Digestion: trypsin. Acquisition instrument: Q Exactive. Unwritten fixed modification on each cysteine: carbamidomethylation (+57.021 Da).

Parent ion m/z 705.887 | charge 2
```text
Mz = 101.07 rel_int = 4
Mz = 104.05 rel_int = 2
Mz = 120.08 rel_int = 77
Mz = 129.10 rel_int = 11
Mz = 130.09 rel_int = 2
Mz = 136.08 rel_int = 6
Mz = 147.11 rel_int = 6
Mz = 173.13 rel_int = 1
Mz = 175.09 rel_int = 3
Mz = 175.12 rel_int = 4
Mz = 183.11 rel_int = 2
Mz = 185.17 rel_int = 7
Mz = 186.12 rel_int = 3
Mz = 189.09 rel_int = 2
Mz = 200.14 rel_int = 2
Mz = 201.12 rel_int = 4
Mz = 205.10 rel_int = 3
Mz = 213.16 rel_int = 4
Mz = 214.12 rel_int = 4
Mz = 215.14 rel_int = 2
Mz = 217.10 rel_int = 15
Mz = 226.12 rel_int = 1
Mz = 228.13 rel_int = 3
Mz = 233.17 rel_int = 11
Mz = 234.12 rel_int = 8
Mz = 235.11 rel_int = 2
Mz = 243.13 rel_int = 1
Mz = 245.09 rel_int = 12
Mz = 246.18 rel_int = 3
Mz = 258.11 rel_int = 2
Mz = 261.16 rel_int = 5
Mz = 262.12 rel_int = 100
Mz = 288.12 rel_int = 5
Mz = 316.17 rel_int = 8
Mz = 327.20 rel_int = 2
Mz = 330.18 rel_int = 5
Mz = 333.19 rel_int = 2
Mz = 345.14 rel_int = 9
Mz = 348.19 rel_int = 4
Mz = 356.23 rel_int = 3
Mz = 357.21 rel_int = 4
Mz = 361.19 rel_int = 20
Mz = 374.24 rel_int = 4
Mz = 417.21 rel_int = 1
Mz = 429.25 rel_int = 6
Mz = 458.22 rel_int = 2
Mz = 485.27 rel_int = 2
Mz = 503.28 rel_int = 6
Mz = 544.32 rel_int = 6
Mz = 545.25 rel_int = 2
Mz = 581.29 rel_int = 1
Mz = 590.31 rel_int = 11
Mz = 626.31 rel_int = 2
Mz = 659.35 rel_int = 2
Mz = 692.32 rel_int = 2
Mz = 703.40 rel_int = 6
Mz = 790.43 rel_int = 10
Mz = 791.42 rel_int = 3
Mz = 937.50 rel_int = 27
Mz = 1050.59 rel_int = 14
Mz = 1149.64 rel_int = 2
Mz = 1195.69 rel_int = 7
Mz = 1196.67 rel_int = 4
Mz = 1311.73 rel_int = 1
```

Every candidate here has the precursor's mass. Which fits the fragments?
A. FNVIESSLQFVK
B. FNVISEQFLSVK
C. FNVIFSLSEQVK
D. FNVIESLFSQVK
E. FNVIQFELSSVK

The peptide is FNVIFSLSEQVK (C).

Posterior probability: 0.99
Annotated peaks:
| m/z | ion |
|---|---|
| 101.07 | immonium Q |
| 120.08 | immonium F |
| 129.10 | y1-H2O |
| 130.09 | y1-NH3 |
| 147.11 | y1 |
| 173.13 | int(SL-CO) |
| 183.11 | int(SL-H2O) |
| 185.17 | int(VI-CO) |
| 186.12 | int(NV-CO) |
| 200.14 | int(QV-CO) |
| 201.12 | int(SL) |
| 213.16 | int(VI) |
| 214.12 | int(NV) |
| 217.10 | int(FS-H2O) |
| 228.13 | int(QV) |
| 233.17 | int(IF-CO) |
| 234.12 | a2 |
| 235.11 | int(FS) |
| 245.09 | b2-NH3 |
| 246.18 | y2 |
| 258.11 | int(EQ) |
| 261.16 | int(IF) |
| 262.12 | b2 |
| 327.20 | int(NVI) |
| 333.19 | a3 |
| 345.14 | int(SEQ) |
| 348.19 | int(IFS) |
| 356.23 | y3-H2O |
| 357.21 | y3-NH3 |
| 361.19 | b3 |
| 374.24 | y3 |
| 458.22 | int(LSEQ) |
| 485.27 | y4-H2O |
| 503.28 | y4 |
| 590.31 | y5 |
| 703.40 | y6 |
| 790.43 | y7 |
| 937.50 | y8 |
| 1050.59 | y9 |